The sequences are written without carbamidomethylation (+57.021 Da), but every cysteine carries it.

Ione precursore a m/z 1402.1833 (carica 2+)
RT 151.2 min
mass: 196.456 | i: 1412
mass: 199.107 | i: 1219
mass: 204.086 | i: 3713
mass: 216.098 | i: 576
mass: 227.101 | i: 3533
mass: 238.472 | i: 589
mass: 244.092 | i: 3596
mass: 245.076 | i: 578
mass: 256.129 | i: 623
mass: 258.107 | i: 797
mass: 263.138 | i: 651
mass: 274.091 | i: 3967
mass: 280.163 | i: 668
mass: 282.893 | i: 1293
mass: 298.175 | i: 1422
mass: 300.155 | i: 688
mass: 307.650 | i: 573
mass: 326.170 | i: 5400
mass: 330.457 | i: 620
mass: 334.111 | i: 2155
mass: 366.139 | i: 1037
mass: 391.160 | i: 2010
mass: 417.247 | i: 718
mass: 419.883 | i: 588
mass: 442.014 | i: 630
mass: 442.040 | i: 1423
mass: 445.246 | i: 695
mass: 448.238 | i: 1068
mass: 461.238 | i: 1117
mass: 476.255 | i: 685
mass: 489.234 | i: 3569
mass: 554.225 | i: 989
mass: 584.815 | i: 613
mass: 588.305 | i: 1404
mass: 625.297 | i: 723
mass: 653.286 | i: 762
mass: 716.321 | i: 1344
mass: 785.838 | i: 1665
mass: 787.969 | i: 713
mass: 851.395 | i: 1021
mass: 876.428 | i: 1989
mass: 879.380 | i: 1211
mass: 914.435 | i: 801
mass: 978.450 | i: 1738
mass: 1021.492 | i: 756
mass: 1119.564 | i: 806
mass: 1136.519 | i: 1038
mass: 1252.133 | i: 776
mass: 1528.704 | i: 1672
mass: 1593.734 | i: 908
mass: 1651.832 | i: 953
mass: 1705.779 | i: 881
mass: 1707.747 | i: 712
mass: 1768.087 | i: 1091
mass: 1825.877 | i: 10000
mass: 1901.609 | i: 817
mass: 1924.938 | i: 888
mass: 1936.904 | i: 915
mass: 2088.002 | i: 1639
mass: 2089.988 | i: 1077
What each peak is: 448.238 is y4; 876.428 is y8; 1528.704 is y13; 1825.877 is y16 +PTV; 1924.938 is y17 +V; 2088.002 is y18 +Y; 244.092 is b2 +DQ; 391.160 is b3 +F; 716.321 is b6 +PEV; 879.380 is b7 +Y; 978.450 is b8 +V; 216.098 is a2; 280.163 is internal-VPT-H2O; 298.175 is internal-VPT; 300.155 is internal-ADI; 326.170 is internal-PEV; 445.246 is internal-PTVF; 461.238 is internal-YVPT; 489.234 is internal-PEVY; 554.225 is internal-FENY
Proposed peptide: DQFPEVYVPTVFENYVADIEVDSK (90%)
Monoisotopic mass: 2802.3276 Da
Matched intensity: 48%
Backbone bonds with an ion: 8 of 23
Organism: Sparus aurata

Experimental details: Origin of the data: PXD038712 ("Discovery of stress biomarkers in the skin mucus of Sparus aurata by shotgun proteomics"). Biological source: Sparus aurata. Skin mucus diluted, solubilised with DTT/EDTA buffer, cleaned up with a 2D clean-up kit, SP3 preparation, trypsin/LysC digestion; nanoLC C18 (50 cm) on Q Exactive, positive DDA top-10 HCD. Digestion: trypsin. Mass spectrometer used: Q Exactive.